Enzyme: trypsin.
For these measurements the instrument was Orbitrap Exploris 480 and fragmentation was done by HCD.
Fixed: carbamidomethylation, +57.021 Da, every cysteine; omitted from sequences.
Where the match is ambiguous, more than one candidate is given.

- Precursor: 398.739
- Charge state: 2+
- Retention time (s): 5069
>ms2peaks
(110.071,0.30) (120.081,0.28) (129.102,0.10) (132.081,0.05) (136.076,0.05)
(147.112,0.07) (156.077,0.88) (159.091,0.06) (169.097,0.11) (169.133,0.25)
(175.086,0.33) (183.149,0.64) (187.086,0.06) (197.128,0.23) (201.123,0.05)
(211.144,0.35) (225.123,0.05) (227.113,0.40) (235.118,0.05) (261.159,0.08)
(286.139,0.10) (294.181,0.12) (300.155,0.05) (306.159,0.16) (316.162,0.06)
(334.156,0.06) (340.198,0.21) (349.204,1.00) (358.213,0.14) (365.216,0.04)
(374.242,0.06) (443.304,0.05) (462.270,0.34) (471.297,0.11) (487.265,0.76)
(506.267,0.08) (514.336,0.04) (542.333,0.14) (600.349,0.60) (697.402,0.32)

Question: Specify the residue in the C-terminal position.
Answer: Histidine, symbol H.

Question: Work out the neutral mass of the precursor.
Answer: With 1.00728 as the proton mass, (m/z − 1.00728) × 2 = 795.463 Da.

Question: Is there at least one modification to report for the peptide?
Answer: No reportable modification.

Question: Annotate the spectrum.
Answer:
156.077: y1
227.113: y2
340.198: y3
487.265: y4
600.349: y5
697.402: y6
349.204: y6^2
197.128: b2
169.133: a2
183.149: int. PL-28
211.144: int. PL
261.159: int. LF
358.213: int. PLF
374.242: int. LFL
471.297: int. PLFL
542.333: int. PLFLA
110.071: H immonium
120.081: F immonium

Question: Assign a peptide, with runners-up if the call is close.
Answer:
1. VPLFLAH [99%]

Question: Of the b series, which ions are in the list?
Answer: b2.

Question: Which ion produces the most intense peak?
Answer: For m/z 349.204, the assignment is y6^2: the last 6 residues (PLFLAH), charge 2+.